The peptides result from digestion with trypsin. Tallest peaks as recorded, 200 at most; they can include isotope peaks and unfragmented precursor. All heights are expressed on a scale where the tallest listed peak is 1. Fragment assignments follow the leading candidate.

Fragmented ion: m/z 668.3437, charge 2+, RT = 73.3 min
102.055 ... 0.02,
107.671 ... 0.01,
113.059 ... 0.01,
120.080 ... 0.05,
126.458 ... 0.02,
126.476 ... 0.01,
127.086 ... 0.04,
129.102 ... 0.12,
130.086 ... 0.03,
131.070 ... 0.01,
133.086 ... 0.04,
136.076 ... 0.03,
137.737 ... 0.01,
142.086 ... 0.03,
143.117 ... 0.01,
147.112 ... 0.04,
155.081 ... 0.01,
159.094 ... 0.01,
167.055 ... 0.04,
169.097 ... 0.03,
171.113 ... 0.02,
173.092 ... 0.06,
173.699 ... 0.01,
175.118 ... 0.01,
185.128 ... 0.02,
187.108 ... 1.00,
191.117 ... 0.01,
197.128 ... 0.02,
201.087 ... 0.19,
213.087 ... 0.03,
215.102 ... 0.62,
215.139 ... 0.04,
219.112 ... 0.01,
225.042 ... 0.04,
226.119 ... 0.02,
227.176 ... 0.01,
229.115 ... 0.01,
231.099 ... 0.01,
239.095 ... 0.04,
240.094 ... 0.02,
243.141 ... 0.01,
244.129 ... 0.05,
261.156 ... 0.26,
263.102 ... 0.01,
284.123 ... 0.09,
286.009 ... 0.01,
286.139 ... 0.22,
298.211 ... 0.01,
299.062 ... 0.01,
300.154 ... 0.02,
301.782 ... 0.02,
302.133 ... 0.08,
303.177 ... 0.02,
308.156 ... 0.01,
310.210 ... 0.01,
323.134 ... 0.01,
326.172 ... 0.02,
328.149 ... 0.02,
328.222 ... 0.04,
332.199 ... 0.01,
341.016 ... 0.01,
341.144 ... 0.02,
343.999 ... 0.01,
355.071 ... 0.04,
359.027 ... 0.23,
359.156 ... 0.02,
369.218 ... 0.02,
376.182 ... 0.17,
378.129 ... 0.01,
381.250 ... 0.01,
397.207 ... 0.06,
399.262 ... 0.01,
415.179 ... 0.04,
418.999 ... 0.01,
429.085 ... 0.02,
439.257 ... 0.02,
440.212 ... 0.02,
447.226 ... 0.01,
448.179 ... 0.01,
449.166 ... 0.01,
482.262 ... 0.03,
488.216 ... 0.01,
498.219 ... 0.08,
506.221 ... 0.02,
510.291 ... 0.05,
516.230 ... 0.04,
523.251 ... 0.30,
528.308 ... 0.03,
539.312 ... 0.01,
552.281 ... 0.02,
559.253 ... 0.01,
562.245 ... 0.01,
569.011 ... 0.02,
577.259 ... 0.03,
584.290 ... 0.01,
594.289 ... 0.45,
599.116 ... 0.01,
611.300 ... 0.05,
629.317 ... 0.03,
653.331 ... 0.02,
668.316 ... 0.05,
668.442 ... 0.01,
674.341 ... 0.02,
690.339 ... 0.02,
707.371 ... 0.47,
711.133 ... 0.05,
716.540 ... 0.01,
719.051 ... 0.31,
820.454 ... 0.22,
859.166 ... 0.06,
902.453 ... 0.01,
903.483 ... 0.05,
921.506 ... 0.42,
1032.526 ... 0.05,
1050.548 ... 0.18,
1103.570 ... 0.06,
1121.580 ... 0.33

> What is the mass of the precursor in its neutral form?
1334.673 Da = 2 × (m/z − 1.00728).

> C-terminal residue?
K, that is, lysine.

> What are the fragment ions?
147.112 (y1), 261.156 (y2), 376.182 (y3), 523.251 (y4), 594.289 (y5), 707.371 (y6), 820.454 (y7), 921.506 (y8), 1050.548 (y9), 1121.580 (y10), 215.102 (b2), 286.139 (b3), 415.179 (b4), 516.230 (b5), 629.317 (b6), 129.102 (y1-H2O), 130.086 (y1-NH3), 244.129 (y2-NH3), 359.156 (y3-NH3), 506.221 (y4-NH3), 577.259 (y5-NH3), 690.339 (y6-NH3), 903.483 (y8-H2O), 1032.526 (y9-H2O), 1103.570 (y10-H2O), 498.219 (b5-H2O), 611.300 (b6-H2O), 187.108 (a2), 143.117 (VA-CO internal), 171.113 (VA internal), 173.092 (AE-CO internal), 185.128 (LA internal), 191.117 (AF-CO internal), 197.128 (TL-H2O internal), 201.087 (AE internal), 213.087 (ET-H2O internal), 215.139 (TL internal), 219.112 (AF internal), 227.176 (LL internal), 231.099 (ET internal), 263.102 (FD internal), 284.123 (AET-H2O internal), 298.211 (LLA internal), 300.154 (VAE internal), 302.133 (AET internal), 310.210 (TLL-H2O internal), 328.222 (TLL internal), 399.262 (TLLA internal), 447.226 (LAFD internal), 448.179 (AFDN internal), 102.055 (Imm-E), 120.080 (Imm-F)

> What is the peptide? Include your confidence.
DVAETLLAFDNK
Match confidence: 0.99

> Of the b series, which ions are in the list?
b2, b3, b4, b5 and b6.